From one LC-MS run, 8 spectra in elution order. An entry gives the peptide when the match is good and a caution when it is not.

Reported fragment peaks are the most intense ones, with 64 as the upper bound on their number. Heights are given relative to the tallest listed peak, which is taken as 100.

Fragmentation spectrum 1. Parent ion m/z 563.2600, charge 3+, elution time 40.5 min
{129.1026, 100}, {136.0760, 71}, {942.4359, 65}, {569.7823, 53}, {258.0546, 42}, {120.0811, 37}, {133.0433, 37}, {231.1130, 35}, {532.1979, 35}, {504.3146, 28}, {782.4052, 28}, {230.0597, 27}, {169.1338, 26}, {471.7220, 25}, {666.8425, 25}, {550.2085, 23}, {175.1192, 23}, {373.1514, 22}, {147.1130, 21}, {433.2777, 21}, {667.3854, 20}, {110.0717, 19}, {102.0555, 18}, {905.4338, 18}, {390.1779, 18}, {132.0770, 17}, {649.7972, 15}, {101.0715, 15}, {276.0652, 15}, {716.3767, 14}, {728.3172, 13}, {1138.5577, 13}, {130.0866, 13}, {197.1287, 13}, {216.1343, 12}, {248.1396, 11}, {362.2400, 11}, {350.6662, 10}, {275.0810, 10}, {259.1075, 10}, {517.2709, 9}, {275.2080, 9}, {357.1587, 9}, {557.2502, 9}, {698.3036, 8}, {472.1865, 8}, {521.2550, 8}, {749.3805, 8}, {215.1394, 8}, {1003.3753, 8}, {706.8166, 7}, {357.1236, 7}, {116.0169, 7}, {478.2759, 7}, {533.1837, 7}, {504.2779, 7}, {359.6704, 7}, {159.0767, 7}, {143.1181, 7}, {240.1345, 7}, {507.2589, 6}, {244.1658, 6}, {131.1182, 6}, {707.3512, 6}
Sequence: QFNC[+57.0215]PVC[+57.0215]DYAASKK
How sure: 99%
Other candidates: none
Intensity explained: 70%
Species: Homo sapiens
Assigned peaks: a1 = 101.0715, immonium F = 120.0811, y1-18 = 129.1026, y1-17 = 130.0866, immonium C(cam) = 133.0433, immonium Y = 136.0760, y1 = 147.1130, int(AS) = 159.0767, int(PV-28) = 169.1338, int(PV) = 197.1287, int(SK) = 216.1343, a2 = 248.1396, b2-17 = 259.1075, int(NC[+57.0215]) = 275.0810, y2 = 275.2080, int(C[+57.0215]D) = 276.0652, int(C[+57.0215]PV) = 357.1587, y3 = 362.2400, b3-17 = 373.1514, b3 = 390.1779, y4 = 433.2777, y8^2 = 471.7220, int(PVC[+57.0215]D) = 472.1865, y5 = 504.3146, y9^2 = 521.2550, b4-18 = 532.1979, b4-17 = 533.1837, b4 = 550.2085, precursor-18^3 = 557.2502, y10^2 = 569.7823, y11^2 = 649.7972, y12-17^2 = 698.3036, y12^2 = 706.8166, b6-18 = 728.3172, y7 = 782.4052, y8 = 942.4359, b8-18 = 1003.3753, y10 = 1138.5577

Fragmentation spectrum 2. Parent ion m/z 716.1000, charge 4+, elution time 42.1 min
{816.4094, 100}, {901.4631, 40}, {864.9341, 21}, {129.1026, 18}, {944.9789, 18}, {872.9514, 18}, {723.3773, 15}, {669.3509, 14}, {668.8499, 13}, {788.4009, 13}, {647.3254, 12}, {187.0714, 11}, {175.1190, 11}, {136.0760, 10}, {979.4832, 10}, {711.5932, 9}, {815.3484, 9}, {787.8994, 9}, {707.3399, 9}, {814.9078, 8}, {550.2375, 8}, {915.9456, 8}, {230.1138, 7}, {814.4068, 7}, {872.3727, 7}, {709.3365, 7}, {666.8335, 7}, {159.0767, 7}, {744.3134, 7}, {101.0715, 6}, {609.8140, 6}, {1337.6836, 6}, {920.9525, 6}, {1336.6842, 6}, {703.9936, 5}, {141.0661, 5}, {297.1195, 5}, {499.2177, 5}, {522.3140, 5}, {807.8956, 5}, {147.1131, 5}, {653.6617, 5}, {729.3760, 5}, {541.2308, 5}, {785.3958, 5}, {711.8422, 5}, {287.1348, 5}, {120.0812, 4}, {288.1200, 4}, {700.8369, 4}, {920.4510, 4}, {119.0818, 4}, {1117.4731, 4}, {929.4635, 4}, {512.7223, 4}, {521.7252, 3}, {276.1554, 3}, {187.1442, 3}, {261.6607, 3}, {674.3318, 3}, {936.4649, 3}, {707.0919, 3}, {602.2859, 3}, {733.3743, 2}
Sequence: GNEKEDAAGTSGLGELNSREQTNQSLR
How sure: 90%
Other candidates: none
Intensity explained: 58%
Species: Homo sapiens
Assigned peaks: immonium Q = 101.0715, int(GT-18) = 141.0661, int(GT) = 159.0767, y1 = 175.1190, int(DA) = 187.0714, int(QT) = 230.1138, b11-18^2 = 521.7252, b5-17 = 541.2308, b12-18^2 = 550.2375, y10^2 = 609.8140, y11^2 = 666.8335, precursor-18^4 = 711.5932, precursor-17^4 = 711.8422, y12^2 = 723.3773, b7 = 744.3134, y13^2 = 787.8994, y13^2 isotope = 788.4009, y14-17^2 = 807.8956, b8 = 815.3484, y14^2 = 816.4094, b9 = 872.3727, y15^2 = 872.9514, y16^2 = 901.4631, y17-17^2 = 936.4649, y17^2 = 944.9789, b12 = 1117.4731

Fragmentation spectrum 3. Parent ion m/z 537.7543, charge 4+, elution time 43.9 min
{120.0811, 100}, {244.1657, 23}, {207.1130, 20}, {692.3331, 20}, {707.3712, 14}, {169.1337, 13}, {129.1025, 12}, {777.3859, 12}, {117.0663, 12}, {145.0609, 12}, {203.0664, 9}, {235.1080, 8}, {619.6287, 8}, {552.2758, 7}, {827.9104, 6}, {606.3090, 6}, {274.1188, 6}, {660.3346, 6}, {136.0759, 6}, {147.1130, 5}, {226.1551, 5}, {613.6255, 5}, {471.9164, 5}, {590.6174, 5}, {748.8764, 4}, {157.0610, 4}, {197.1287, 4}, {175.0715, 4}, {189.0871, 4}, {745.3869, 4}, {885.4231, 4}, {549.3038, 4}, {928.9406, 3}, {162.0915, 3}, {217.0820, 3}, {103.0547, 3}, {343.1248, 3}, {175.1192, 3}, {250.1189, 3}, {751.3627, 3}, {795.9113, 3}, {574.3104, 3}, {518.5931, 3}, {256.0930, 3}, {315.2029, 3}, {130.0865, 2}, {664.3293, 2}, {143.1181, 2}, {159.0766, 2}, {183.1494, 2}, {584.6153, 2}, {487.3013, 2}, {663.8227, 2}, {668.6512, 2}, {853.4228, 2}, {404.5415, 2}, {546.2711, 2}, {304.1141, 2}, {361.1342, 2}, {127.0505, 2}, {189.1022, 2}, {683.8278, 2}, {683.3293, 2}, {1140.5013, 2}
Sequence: GSFSDTGLGDGKM[+15.9949]KSDSFAPK
How sure: 99%
Other candidates: none
Intensity explained: 81%
Species: Homo sapiens
Assigned peaks: a2 = 117.0663, immonium F = 120.0811, b2-18 = 127.0505, y1-18 = 129.1025, y1-17 = 130.0865, b2 = 145.0609, y1 = 147.1130, int(TG) = 159.0766, int(SD-28) = 175.0715, int(DT-28) = 189.0871, int(SD) = 203.0664, int(SF-28) = 207.1130, int(DT) = 217.0820, y2-18 = 226.1551, int(SF) = 235.1080, y2 = 244.1657, b3-18 = 274.1188, int(SDT) = 304.1141, y3 = 315.2029, int(SDTG) = 361.1342, y11^3 = 404.5415, y15^3 = 518.5931, y5 = 549.3038, y16^3 = 552.2758, y11-64^2 = 574.3104, y17^3 = 590.6174, y11^2 = 606.3090, y18^3 = 619.6287, y13-64^2 = 660.3346, y12^2 = 663.8227, y6 = 664.3293, y19^3 = 668.6512, y13-18^2 = 683.3293, y13-18^2 isotope = 683.8278, y13^2 = 692.3331, y15-64^2 = 745.3869, y14^2 = 748.8764, y7 = 751.3627, y15^2 = 777.3859, y16-64^2 = 795.9113, y16^2 = 827.9104, y17-64^2 = 853.4228, y17^2 = 885.4231, y18^2 = 928.9406

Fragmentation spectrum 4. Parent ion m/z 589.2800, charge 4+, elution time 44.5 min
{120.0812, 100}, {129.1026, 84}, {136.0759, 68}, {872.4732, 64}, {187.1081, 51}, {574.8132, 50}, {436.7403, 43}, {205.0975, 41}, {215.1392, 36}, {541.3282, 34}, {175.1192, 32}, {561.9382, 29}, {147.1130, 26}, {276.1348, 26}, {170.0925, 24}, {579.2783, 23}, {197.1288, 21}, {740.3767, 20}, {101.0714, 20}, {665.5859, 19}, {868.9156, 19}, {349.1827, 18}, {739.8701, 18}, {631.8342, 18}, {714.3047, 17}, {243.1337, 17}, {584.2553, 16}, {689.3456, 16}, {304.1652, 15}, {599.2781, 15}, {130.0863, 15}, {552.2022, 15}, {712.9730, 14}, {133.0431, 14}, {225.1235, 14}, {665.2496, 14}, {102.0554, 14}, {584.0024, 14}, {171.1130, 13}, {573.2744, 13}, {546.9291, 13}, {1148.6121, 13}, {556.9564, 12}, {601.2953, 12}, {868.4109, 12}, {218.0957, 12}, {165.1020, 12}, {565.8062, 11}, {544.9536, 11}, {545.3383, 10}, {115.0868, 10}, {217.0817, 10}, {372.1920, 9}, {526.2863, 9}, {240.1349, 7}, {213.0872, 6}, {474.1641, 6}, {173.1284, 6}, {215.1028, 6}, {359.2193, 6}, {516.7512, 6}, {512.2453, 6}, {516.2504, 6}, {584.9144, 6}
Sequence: ELFQTPC[+57.0215]TDNPTTDEKTTKK
How sure: 90%
Other candidates: none
Intensity explained: 44%
Species: Homo sapiens
Assigned peaks: immonium Q = 101.0714, a1 = 102.0554, immonium F = 120.0812, y1-18 = 129.1026, y1-17 = 130.0863, immonium C(cam) = 133.0431, y1 = 147.1130, a2 = 215.1392, b2-18 = 225.1235, b2 = 243.1337, b3-18 = 372.1920, int(PC[+57.0215]TD) = 474.1641, y9^2 = 526.2863, y14^3 = 546.9291, y10-18^2 = 565.8062, y10^2 = 574.8132, y15^3 = 579.2783, b5-18 = 601.2953, y11^2 = 631.8342, y12^2 = 689.3456, y13^2 = 739.8701, y13^2 isotope = 740.3767, y15^2 = 868.4109, y15^2 isotope = 868.9156, y10 = 1148.6121

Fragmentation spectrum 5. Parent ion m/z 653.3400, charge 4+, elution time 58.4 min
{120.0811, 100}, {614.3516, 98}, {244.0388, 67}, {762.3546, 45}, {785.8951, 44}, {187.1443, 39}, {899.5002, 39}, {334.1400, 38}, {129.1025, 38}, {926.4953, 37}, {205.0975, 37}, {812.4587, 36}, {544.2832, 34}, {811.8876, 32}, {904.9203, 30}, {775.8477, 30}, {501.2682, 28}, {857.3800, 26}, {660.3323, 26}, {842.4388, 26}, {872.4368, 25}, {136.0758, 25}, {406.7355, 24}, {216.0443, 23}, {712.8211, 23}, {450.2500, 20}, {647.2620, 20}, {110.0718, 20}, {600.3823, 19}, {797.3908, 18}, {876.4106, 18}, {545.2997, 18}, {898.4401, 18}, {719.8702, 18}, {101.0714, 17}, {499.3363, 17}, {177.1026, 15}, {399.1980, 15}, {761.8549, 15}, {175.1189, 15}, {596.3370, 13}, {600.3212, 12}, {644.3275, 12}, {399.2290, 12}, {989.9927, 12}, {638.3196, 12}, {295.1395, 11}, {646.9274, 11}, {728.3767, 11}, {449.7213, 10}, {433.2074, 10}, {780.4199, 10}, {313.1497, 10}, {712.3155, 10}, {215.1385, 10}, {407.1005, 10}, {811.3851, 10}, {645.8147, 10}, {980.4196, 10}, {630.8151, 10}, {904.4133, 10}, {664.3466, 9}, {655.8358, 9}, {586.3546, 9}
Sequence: KGTDVLPSQIDQQNSVSPDTPVRK via the M+1 peak
How sure: 70%
Other candidates: KGTDVLPSQ[+0.9840]IDQQNSVSPDTPVRK 20%
Deamidation and a 13C precursor both add about 1 Da.
Species: Homo sapiens
Assigned peaks for the first candidate: immonium Q = 101.0714, y1-18 = 129.1025, int(PSQ-18) = 295.1395, int(PSQ) = 313.1497, y7^2 = 406.7355, y8^2 = 450.2500, y4 = 499.3363, b5 = 501.2682, a6 = 586.3546, b6-18 = 596.3370, y11^2 = 600.3212, y5 = 600.3823, b6 = 614.3516, y12-17^2 = 655.8358, y12^2 = 664.3466, y13-17^2 = 719.8702, y13^2 = 728.3767, b8-18 = 780.4199, y14^2 = 785.8951, b15-18^2 = 797.3908, y7 = 812.4587, y15^2 = 842.4388, y8 = 899.5002, b9 = 926.4953, y18-17^2 = 989.9927

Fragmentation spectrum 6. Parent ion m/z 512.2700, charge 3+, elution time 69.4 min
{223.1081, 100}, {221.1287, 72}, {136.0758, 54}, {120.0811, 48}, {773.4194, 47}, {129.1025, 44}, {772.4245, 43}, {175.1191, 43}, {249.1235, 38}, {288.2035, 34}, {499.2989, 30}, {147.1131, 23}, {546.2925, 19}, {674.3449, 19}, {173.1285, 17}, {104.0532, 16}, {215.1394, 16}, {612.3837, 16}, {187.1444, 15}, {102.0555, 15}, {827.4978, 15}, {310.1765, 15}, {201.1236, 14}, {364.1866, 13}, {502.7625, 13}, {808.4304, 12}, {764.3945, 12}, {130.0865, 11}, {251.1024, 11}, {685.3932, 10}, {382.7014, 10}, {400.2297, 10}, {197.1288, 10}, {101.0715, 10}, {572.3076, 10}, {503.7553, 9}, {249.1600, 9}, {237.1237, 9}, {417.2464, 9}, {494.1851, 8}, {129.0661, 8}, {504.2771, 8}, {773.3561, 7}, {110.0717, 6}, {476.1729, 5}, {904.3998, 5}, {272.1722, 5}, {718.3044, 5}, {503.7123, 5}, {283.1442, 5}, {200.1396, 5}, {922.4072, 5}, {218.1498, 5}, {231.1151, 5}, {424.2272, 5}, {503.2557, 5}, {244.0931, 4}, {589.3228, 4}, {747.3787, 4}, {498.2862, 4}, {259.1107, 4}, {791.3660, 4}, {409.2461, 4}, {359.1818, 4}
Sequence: [+42.0106]-GRKESYSIYVYK
How sure: 95%
Other candidates: none
Intensity explained: 23%
Species: Homo sapiens
Assigned peaks: immonium E = 102.0555, y1-18 = 129.1025, y1-17 = 130.0865, immonium Y = 136.0758, y1 = 147.1131, y2 = 310.1765, y3 = 409.2461, y8-18^2 = 502.7625, y8-17^2 = 503.2557, y4 = 572.3076, y5 = 685.3932, y6 = 772.4245

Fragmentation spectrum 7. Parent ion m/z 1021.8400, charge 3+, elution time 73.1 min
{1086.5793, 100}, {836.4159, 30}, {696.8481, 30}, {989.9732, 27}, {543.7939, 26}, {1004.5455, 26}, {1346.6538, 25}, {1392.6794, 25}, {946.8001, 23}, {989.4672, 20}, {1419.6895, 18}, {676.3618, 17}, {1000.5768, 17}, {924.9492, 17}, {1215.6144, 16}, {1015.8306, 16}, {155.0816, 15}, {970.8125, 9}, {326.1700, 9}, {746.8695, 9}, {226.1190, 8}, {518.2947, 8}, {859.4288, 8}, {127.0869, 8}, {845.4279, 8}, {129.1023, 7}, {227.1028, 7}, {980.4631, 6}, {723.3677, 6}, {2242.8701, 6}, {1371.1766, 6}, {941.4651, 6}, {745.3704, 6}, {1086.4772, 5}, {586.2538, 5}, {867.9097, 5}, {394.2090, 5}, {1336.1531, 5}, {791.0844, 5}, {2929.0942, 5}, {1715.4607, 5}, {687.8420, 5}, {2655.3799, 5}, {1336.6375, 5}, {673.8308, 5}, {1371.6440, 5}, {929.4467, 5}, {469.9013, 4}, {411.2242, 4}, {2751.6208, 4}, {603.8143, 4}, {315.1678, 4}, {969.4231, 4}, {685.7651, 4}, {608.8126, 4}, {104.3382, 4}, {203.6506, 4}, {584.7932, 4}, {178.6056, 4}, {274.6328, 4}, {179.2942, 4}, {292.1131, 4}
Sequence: GPAPAGEQLRGATGEPEVMEPALEGTGKEGK
How sure: 90%
Other candidates: none
Intensity explained: 75%
Species: Homo sapiens
Assigned peaks: a2 = 127.0869, y1-18 = 129.1023, b2 = 155.0816, b3 = 226.1190, int(EP) = 227.1028, y3-18 = 315.1678, int(PEV) = 326.1700, b5 = 394.2090, int(EPAL) = 411.2242, y5 = 518.2947, y11^2 = 543.7939, int(PEVME) = 586.2538, b13^2 = 603.8143, y13^2 = 673.8308, y7 = 676.3618, b15-18^2 = 687.8420, b15^2 = 696.8481, y14^2 = 723.3677, b16^2 = 745.3704, y16^2 = 836.4159, b18^2 = 859.4288, b19^2 = 924.9492, y18^2 = 929.4467, y28^3 = 946.8001, b20-18^2 = 980.4631, b20^2 = 989.4672, b20^2 isotope = 989.9732, precursor-18^3 = 1015.8306, y11 = 1086.5793, y12 = 1215.6144, y13 = 1346.6538, y27^2 = 1371.1766, b15 = 1392.6794, y28^2 = 1419.6895

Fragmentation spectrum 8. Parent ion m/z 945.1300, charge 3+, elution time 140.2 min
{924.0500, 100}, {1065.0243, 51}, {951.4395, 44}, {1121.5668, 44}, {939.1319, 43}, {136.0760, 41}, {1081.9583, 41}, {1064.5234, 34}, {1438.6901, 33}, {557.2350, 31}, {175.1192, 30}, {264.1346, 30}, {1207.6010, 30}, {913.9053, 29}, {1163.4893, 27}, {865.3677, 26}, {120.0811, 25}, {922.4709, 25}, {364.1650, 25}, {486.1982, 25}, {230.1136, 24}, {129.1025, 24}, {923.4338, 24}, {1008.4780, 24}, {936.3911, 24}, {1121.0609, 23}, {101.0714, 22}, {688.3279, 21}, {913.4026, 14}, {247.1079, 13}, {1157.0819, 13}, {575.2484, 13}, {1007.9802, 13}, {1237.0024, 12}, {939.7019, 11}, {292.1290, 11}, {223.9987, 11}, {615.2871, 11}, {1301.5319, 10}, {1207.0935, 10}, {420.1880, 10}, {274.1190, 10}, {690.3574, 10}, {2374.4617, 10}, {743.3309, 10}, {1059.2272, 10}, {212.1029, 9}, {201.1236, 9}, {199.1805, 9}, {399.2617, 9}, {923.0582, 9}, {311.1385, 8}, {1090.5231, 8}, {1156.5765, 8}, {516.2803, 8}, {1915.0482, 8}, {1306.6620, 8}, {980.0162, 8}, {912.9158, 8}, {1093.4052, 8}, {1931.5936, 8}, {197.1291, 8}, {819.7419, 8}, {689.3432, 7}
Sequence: QYQTAIIIGPDGHPLTVYPC[+57.0215]MIC[+57.0215]GK via the M+1 peak
How sure: 60%
Other candidates: QYQ[+0.9840]TAIIIGPDGHPLTVYPC[+57.0215]MIC[+57.0215]GK 25%
Deamidation and a 13C precursor both add about 1 Da.
Assigned peaks for the first candidate: a1 = 101.0714, y1-18 = 129.1025, immonium Y = 136.0760, a2 = 264.1346, b2-18 = 274.1190, b2 = 292.1290, y3 = 364.1650, int(TAII) = 399.2617, b3 = 420.1880, b5-17 = 575.2484, b6-17 = 688.3279, b13-17^2 = 689.3432, y7 = 865.3677, precursor-17^3 = 939.1319, y17^2 = 951.4395, y18^2 = 1007.9802, y18^2 isotope = 1008.4780, y19^2 = 1064.5234, y19^2 isotope = 1065.0243, y20^2 = 1121.0609, y20^2 isotope = 1121.5668, y21^2 = 1156.5765, y21^2 isotope = 1157.0819, y12 = 1438.6901

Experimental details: The biological source of the sample is Homo sapiens. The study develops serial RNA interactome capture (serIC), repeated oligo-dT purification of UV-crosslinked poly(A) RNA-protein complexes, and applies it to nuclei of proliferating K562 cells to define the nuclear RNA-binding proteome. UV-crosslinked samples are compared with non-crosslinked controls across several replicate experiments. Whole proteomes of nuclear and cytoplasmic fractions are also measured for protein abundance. The sample: strain: K562; material: nuclear fraction; extract: total protein; method: nanoLC-MS/MS Q Exactive Plus, data-dependent. The digest was prepared with trypsin. Fragmentation was done with HCD.